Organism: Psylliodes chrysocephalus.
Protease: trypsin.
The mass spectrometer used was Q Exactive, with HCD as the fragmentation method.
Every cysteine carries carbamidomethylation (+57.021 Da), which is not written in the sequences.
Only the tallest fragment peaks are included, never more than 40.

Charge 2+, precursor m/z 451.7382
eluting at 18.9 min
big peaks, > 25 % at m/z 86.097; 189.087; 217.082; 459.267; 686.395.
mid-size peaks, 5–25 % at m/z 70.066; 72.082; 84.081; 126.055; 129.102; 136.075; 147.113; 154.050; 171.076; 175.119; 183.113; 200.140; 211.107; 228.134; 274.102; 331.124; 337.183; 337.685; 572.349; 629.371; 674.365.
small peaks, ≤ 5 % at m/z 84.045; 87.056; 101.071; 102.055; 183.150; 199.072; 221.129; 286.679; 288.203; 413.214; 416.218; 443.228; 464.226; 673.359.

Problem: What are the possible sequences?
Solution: SEGGLGNIR
How sure: secure
Also possible: none found

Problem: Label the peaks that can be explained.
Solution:
m/z 189.087: a2+
m/z 686.395: y7+
m/z 217.082: b2+
m/z 86.097: Imm-L/I
m/z 459.267: y4+
m/z 175.119: y1+
m/z 629.371: y6+
m/z 228.134: int(NI)
m/z 274.102: b3+
m/z 200.140: int(NI-CO)
m/z 572.349: y5+
m/z 331.124: b4+
m/z 288.203: y2+
m/z 286.679: y5++
m/z 199.072: b2-H2O+
m/z 102.055: Imm-E
m/z 87.056: Imm-N
m/z 84.045: Imm-E-H2O
m/z 443.228: parent-NH3++

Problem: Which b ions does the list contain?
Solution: b2, b3 and b4.

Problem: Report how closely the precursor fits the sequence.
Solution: The m/z should be 451.7381 in theory, so the error is +0.1 ppm.